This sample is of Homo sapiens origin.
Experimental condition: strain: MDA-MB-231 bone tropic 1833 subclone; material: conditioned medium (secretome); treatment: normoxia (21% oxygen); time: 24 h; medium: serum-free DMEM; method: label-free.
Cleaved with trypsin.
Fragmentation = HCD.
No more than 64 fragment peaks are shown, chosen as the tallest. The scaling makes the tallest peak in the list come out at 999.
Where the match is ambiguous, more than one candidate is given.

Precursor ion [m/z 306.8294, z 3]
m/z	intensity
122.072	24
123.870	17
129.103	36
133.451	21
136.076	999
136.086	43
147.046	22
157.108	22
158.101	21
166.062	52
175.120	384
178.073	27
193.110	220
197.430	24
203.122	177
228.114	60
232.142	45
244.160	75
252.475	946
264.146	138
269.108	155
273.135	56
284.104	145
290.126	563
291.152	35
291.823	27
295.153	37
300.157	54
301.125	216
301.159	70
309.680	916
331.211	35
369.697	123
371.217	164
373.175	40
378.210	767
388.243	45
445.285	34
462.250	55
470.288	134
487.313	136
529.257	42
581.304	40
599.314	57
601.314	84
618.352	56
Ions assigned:
y1: 175.120
y3: 388.243
y4: 487.313
y4(2+): 244.160
y5: 618.352
y5(2+): 309.680
y6(2+): 378.210
y6(3+): 252.475
y1-18: 157.108
y3-17: 371.217
y4-17: 470.288
y6-17(2+): 369.697
a2: 273.135
HM internal: 269.108
imm Y: 136.076
Top candidate: YHMVGRR, 99%
Modifications: none
Elemental formula: C39H63N15O9S
Precursor error: +1.1 ppm
Intensity explained: 67%
Source protein: Transforming growth factor-beta-induced protein ig-h3 (TGFBI, Q15582)
Species: Homo sapiens
Precursor neutral mass: 917.466 Da
Order not shown by the fragments: G5-R6